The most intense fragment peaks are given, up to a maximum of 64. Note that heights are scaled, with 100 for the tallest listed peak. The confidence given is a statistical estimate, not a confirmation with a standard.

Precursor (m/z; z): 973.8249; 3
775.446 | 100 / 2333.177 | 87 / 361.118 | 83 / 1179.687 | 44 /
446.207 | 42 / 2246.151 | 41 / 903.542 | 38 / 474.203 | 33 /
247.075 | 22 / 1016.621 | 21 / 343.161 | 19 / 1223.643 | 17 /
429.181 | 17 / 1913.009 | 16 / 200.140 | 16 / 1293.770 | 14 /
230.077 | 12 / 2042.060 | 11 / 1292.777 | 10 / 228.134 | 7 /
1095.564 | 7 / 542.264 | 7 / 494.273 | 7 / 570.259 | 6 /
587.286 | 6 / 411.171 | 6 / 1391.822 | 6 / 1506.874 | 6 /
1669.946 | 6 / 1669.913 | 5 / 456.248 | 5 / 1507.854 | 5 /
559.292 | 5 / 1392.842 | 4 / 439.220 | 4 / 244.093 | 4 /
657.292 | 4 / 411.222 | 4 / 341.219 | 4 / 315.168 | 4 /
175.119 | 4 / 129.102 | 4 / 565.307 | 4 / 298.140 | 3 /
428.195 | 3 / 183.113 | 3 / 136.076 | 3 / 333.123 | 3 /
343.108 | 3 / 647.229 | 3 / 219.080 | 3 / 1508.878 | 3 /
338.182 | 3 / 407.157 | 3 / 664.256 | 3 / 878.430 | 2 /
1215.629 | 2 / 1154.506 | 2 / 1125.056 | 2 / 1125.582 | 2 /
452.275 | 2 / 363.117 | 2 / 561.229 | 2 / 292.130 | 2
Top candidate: MDNILSGFENEYDVIYLKPLAGVYR, 99%
Modifications: none; Chemical formula: C134H203N31O40S; Error: +0.2 ppm; Explained intensity: 87%; Backbone bonds with an ion: 18 of 24; Taxon: Plasmodium falciparum; Precursor neutral mass: 2918.453 Da
Ion assignments:
775.446	y7
2333.177	y20
361.118	b3
1179.687	y10
446.207	a4
2246.151	y19
903.542	y8
474.203	b4
247.075	b2
1016.621	y9
343.161	internal DNI
1223.643	y21++
1913.009	y16
200.140	internal NI-CO
1293.770	y11 isotope
230.077	internal DN
2042.060	y17
1292.777	y11
228.134	internal NI
494.273	y4
570.259	b5-NH3
587.286	b5
1506.874	y13
1669.946	y14
456.248	internal DNIL
559.292	a5
244.093	internal EN
657.292	b6-NH3
341.219	internal NIL
175.119	y1
565.307	y5
136.076	immonium Y
333.123	a3
343.108	b3-H2O
219.080	a2
338.182	y2
407.157	internal NEY
452.275	y8++
292.130	internal SGF

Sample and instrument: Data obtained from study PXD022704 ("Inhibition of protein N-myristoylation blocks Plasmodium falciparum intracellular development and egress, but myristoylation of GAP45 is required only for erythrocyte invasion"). Material from Plasmodium falciparum 3D7 was analysed. The sample: strain: 3D7; material: schizont-stage parasites (saponin-lysed infected erythrocytes); treatment: vehicle (DMSO); time: 11 hours labelling, 34 to 45 hours post-invasion; medium: RPMI 1640 with Albumax II; extract: YnMyr-labelled proteins, neutravidin enriched. The sample was digested using trypsin. Instrument: Q Exactive.